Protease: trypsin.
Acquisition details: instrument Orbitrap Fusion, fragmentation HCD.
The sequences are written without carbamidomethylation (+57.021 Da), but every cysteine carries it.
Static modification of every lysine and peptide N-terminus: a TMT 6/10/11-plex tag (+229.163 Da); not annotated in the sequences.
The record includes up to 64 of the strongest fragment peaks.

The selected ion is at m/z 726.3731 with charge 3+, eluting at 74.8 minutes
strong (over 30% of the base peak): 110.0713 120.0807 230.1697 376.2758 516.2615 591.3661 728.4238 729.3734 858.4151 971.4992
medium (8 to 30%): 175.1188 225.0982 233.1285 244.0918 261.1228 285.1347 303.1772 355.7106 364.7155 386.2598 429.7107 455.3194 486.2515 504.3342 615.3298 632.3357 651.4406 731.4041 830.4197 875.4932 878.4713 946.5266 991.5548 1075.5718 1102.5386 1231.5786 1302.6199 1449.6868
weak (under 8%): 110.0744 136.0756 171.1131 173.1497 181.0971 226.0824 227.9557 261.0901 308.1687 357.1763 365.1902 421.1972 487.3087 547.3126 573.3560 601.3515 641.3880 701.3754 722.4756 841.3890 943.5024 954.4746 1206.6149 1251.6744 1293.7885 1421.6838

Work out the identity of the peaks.
- 376.2758: y1 +K
- 504.3342: y2 +Q
- 591.3661: y3 +S
- 728.4238: y4 +H
- 364.7155: y4 2+
- 875.4932: y5 +F
- 946.5266: y6 +A
- 1075.5718: y7 +E
- 1206.6149: y8 +M
- 516.2615: b3 +GND
- 615.3298: b4 +V
- 729.3734: b5 +N
- 858.4151: b6 +E
- 971.4992: b7 +L
- 1102.5386: b8 +M
- 1231.5786: b9 +E
- 1302.6199: b10 +A
- 1449.6868: b11 +F
- 487.3087: y2-NH3
- 573.3560: y3-H2O
- 355.7106: y4-H2O 2+
- 841.3890: b6-NH3
- 954.4746: b7-NH3
- 701.3754: a5
- 830.4197: a6
- 943.5024: a7
- 1421.6838: a11
- 225.0982: int. HS
- 226.0824: int. NE-H2O
- 244.0918: int. NE
- 261.0901: int. ME
- 285.1347: int. FH
- 357.1763: int. NEL
- 110.0713: imm. H
- 120.0807: imm. F
- 230.1697: tag ion

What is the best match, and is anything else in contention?
GNDVNELMEAFHSQK [99%]

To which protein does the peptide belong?
Dilute class unconventional myosin, isoform C (didum, A1Z6Z8), residues 1269 to 1283 (shared; other genes: 1).